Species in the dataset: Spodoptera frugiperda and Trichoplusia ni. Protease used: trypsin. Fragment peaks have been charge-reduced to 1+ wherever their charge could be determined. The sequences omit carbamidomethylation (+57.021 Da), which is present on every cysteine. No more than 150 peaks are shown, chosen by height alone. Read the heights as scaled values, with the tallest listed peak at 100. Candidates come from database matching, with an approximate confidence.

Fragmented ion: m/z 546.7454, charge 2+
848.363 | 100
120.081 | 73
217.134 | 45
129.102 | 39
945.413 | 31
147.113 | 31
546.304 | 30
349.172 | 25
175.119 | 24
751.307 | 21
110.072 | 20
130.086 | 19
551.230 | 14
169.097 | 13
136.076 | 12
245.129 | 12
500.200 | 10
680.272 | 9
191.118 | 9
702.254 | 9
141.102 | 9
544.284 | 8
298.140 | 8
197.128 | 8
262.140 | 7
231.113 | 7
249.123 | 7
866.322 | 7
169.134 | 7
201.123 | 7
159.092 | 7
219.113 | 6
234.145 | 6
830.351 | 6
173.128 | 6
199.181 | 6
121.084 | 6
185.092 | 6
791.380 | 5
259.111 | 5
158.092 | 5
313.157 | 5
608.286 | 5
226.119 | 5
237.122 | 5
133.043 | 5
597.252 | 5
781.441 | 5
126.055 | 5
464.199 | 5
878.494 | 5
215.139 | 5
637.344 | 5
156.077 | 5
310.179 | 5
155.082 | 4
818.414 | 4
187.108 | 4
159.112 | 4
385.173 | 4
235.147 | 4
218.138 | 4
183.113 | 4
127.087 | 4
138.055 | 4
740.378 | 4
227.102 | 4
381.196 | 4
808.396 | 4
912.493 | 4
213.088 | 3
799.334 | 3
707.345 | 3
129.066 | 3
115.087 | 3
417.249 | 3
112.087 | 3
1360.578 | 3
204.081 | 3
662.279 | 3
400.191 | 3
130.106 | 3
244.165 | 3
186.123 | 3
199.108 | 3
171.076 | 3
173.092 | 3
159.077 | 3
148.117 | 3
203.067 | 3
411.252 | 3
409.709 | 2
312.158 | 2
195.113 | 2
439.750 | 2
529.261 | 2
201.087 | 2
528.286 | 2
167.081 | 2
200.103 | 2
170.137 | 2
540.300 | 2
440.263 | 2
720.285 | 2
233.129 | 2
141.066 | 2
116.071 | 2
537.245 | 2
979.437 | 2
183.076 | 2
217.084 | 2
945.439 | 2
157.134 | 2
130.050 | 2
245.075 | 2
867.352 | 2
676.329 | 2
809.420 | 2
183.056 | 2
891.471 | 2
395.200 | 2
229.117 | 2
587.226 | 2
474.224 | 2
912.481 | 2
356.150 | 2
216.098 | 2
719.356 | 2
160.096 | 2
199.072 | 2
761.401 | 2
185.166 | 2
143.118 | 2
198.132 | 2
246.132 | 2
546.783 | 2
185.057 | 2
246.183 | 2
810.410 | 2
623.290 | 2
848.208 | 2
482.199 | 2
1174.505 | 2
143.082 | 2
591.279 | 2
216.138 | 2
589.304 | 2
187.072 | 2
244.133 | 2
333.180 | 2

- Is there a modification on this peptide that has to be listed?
  None to report.

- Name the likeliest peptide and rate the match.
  {"FPPAESDSDK": 0.99}

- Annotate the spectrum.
  y8 = 848.363, imm. F = 120.081, a2 = 217.134, y1-H2O = 129.102, y9 = 945.413, y1 = 147.113, y3 = 349.172, y7 = 751.307, y1-NH3 = 130.086, y5 = 551.230, PA internal = 169.097, b2 = 245.129, PAESD internal = 500.200, y6 = 680.272, PA-CO internal = 141.102, PAE internal = 298.140, y2 = 262.140, y8-H2O = 830.351, imm. F iso1 = 121.084, PPAESD internal = 597.252, y4 = 464.199, PAES internal = 385.173, a2 iso1 = 218.138, y1-H2O iso1 = 130.106, AE-CO internal = 173.092, y1 iso1 = 148.117, SD internal = 203.067, PP internal = 195.113, AE internal = 201.087, AE-H2O internal = 183.076, ES internal = 217.084, PAESDS internal = 587.226, ES-H2O internal = 199.072, b2 iso1 = 246.132, SD-H2O internal = 185.057, y2-H2O = 244.133

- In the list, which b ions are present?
  b2.